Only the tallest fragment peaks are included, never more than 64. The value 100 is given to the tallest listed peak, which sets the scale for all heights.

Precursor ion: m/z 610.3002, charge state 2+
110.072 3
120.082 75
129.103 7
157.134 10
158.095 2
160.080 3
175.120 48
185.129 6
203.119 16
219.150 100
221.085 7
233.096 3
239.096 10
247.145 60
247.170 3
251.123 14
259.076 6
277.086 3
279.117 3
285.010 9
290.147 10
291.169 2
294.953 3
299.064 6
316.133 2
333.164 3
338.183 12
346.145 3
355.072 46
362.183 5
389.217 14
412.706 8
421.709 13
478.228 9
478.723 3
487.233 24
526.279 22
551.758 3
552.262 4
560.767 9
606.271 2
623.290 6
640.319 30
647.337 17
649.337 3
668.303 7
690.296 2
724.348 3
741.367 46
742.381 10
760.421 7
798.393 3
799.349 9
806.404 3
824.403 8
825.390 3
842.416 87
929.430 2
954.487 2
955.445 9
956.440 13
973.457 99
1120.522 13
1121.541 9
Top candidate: VFMTTNHVDR (confidence 99%)
Molecular formula: C52H82N16O16S; Monoisotopic mass: 1218.5815 Da; Precursor mass error: +3.5 ppm; Explained intensity: 75%; Backbone bonds with an ion: 9 of 9; Protein match: Mitochondrial chaperone BCS1 (BCS1L, Q9Y276); Protein's organism: Homo sapiens; Neutral mass: 1218.586 Da; Stretches of unproven order: none
Fragment ions:
| m/z | ion |
|---|---|
| 110.072 | immonium H |
| 120.082 | immonium F |
| 158.095 | y1-NH3 |
| 175.120 | y1 |
| 219.150 | a2 |
| 233.096 | int(MT) |
| 247.145 | b2 |
| 251.123 | int(FM-CO) |
| 279.117 | int(FM) |
| 290.147 | y2 |
| 362.183 | y6-H2O++ |
| 389.217 | y3 |
| 412.706 | y7-H2O++ |
| 421.709 | y7++ |
| 478.228 | y8-H2O++ |
| 478.723 | y8-NH3++ |
| 487.233 | y8++ |
| 526.279 | y4 |
| 551.758 | y9-H2O++ |
| 552.262 | y9-H2O++ isotope |
| 560.767 | y9++ |
| 623.290 | y5-NH3 |
| 640.319 | y5 |
| 724.348 | y6-NH3 |
| 741.367 | y6 |
| 824.403 | y7-H2O |
| 825.390 | y7-NH3 |
| 842.416 | y7 |
| 955.445 | y8-H2O |
| 973.457 | y8 |
| 1120.522 | y9 |

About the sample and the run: Material from Homo sapiens was analysed. Fragmentation mode: HCD.